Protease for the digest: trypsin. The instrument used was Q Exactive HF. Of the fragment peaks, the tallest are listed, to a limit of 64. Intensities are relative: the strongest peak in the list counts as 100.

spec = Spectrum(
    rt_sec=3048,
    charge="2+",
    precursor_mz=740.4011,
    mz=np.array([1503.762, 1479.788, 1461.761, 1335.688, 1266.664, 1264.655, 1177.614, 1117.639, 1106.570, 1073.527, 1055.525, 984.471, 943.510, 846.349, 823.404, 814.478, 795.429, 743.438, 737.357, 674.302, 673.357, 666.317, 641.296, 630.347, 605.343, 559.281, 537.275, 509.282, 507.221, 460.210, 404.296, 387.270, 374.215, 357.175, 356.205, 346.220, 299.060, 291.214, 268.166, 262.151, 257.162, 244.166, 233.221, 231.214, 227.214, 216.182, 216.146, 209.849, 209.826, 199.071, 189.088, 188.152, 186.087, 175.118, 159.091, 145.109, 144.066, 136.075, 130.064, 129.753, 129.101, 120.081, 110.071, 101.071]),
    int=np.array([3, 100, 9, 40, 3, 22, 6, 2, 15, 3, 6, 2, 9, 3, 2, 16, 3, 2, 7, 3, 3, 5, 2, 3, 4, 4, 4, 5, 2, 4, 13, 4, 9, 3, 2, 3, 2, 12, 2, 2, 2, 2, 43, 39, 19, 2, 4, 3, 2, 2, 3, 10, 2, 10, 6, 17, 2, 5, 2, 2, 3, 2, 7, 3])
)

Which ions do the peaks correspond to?
parent+: 1479.788
y11+: 1264.655
tag ion: 145.109
y7+: 814.478
y9+: 1106.570
y1+: 175.118
a1+: 188.152
y8+: 943.510
b3+: 374.215
b6+: 737.357
y10+: 1177.614
b5+: 666.317
Imm-Y: 136.075
a4+: 509.282
y3+: 387.270
b1+: 216.146
b4+: 537.275
a3+: 346.220
y5+: 630.347
int(LNE): 357.175
y6+: 743.438
b3-H2O+: 356.205
y2-NH3+: 257.162

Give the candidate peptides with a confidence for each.
(+144.10)-ASAYEALNEIVR [very high, 99%]

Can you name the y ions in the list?
y1, y3, y5, y6, y7, y8, y9, y10 and y11.